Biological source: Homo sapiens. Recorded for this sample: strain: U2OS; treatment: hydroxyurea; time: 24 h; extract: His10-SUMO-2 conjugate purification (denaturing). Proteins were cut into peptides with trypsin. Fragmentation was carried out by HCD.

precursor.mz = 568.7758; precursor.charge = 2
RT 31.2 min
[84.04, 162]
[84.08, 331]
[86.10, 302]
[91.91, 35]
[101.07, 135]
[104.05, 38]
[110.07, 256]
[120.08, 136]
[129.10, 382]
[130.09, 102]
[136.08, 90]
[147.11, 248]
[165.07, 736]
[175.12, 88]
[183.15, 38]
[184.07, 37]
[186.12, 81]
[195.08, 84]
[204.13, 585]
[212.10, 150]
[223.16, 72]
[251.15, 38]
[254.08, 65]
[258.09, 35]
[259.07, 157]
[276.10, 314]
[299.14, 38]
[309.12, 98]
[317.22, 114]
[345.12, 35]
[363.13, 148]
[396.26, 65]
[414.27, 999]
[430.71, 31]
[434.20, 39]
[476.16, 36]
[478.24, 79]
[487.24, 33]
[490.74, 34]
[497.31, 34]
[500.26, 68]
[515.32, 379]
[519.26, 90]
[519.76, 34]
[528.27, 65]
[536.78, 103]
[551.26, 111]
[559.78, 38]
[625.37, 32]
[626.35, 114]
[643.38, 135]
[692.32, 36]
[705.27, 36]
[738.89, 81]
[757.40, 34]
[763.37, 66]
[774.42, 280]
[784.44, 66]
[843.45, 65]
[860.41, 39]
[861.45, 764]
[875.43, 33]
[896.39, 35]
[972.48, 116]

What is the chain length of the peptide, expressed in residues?
Its length is 10 residues.

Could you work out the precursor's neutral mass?
1135.537 Da, where the mass equals 2 times (m/z − 1.00728).

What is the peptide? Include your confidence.
M[Oxidation]QSMQTPLGK
P(correct): 0.99

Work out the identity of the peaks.
84.04  imm. Q-NH3
84.08  imm. K-NH3
86.10  imm. L/I
101.07  imm. Q
104.05  imm. M
129.10  y1-H2O
130.09  y1-NH3
147.11  y1
186.12  y2-H2O
204.13  y2
212.10  b2-CH4SO
258.09  b2-H2O
259.07  b2-NH3
276.10  b2
299.14  b3-CH4SO
317.22  y3
345.12  b3-H2O
363.13  b3
396.26  y4-H2O
414.27  y4
476.16  b4-H2O
497.31  y5-H2O
515.32  y5
625.37  y6-H2O
626.35  y6-NH3
643.38  y6
705.27  b6-H2O
774.42  y7
861.45  y8
972.48  y9-NH3

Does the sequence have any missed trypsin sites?
No site was missed.

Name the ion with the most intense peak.
The ion y4 gives the peak at m/z 414.27; it corresponds to the last 4 residues (PLGK), charge 1+.

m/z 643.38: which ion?
m/z 643.38 is identified as y6, representing the last 6 residues (QTPLGK), charge 1+.